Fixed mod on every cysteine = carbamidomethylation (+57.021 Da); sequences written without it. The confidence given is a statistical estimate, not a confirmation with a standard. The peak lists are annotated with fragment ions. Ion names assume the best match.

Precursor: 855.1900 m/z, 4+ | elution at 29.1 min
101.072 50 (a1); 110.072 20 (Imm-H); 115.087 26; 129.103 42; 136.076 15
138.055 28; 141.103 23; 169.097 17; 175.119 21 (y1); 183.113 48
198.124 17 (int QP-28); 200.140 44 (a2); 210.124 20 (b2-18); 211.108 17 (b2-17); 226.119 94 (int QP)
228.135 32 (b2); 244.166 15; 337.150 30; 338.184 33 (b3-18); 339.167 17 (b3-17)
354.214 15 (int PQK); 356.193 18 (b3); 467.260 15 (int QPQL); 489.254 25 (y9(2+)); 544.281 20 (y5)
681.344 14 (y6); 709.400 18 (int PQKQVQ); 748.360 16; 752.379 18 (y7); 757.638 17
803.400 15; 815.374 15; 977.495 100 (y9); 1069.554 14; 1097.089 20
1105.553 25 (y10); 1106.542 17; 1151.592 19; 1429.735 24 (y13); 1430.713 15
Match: QVQPQLQQEAEPQKQVQPQVQPQAHSQGPR picked at isotope +1
Confidence in the match: moderate, 65%
Not ruled out: QVQPQLQ[+0.9840]QEAEPQKQVQPQVQPQAHSQGPR - very weak, 5%; QVQPQLQQ[+0.9840]EAEPQKQVQPQVQPQAHSQGPR - very weak, 5%; QVQPQ[+0.9840]LQQEAEPQKQVQPQVQPQAHSQGPR - very weak, 5%
Protein match: Cip1-interacting zinc finger protein (CIZ1, Q9ULV3)

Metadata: Sample organism: Homo sapiens. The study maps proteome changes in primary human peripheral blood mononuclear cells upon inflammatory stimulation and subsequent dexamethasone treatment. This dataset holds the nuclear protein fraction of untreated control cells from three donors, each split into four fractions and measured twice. Digest: trypsin. MS/MS fragmentation: HCD.